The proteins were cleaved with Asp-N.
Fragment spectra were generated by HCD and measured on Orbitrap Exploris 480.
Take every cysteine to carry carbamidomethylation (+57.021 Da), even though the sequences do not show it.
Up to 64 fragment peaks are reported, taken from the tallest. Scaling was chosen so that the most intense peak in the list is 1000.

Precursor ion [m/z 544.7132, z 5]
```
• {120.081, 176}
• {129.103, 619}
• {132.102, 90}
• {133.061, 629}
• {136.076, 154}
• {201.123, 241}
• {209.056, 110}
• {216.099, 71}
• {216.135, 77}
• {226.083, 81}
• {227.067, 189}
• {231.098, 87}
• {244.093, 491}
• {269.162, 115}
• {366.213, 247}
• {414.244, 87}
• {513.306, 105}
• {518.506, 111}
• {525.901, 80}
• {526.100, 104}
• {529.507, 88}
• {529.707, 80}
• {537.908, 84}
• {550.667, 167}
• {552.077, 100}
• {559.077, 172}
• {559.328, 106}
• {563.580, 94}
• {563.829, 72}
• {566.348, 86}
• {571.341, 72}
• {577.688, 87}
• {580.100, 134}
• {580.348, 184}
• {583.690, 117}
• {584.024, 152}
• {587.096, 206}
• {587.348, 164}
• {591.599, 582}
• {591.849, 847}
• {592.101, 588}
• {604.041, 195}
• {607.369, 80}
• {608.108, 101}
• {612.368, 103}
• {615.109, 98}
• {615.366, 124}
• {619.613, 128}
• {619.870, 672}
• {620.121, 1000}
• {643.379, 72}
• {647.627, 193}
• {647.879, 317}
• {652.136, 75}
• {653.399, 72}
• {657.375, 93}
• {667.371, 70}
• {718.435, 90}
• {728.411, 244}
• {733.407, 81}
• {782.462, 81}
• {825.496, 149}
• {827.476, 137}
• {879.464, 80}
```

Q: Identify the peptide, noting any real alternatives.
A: DQISRYFISRAKIVSKVAKYPHI
ID confidence: 0.99
Runners-up: none

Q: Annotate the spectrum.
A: b_2+ = 244.09 | y_3+ = 366.21 | y_6+ = 728.41 | y_16+++ = 604.04 | b_2-NH3+ = 227.07 | immonium F = 120.08 | immonium Y = 136.08 | y_7+ = 827.48 | y_2+ = 269.16 | y_5+ = 657.38 | y_1+ = 132.10 | y_7++ = 414.24 | y_15+++ = 566.35 | b_12++ = 733.41 | b_2-H2O+ = 226.08 | y_10++ = 571.34 | a_2+ = 216.10